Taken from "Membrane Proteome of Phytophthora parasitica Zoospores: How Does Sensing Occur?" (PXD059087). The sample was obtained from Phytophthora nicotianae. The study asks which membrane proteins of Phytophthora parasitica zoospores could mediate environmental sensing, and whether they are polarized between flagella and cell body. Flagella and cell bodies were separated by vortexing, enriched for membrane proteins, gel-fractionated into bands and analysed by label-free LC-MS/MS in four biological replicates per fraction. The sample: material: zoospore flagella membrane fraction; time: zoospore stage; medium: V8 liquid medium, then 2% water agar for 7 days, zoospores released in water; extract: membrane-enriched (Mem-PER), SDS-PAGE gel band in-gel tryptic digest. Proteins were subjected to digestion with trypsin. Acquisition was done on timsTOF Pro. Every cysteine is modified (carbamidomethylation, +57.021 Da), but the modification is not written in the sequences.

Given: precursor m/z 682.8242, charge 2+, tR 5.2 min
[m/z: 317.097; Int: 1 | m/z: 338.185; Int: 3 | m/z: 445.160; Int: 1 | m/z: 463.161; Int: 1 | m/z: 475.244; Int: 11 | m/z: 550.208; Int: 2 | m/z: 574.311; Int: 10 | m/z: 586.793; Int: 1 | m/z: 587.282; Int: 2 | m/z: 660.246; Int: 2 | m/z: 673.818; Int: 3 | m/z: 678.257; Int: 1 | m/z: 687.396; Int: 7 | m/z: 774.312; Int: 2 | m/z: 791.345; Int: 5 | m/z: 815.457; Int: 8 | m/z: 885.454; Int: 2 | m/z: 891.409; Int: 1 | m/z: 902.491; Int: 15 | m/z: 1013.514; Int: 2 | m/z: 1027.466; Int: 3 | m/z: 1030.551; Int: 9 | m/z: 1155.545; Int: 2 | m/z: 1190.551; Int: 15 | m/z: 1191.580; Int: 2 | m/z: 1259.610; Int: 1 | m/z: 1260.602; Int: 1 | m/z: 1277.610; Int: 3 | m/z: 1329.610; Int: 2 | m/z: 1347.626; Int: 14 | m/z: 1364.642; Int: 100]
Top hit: SSCQSQLVHYR (very high)
Intensity explained: 91%
Cleavages seen: 9 of 10
Protein match: Secreted protein (AM587_10004158, W2K8J4)
Stretches of unproven order: S2-C3
Fragment assignments:
b3-H2O+ 317.097
y2+ 338.185
b4-H2O+ 445.160
b4+ 463.161
y3+ 475.244
y4+ 574.311
y9-H2O++ 586.793
y9-NH3++ 587.282
b6-H2O+ 660.246
precursor-H2O++ 673.818
b6+ 678.257
y5+ 687.396
b7-NH3+ 774.312
b7+ 791.345
y6+ 815.457
y7-NH3+ 885.454
y7+ 902.491
y8-NH3+ 1013.514
b9+ 1027.466
y8+ 1030.551
b10+ 1190.551
y10-H2O+ 1259.610
y10-NH3+ 1260.602
y10+ 1277.610
precursor+ 1364.642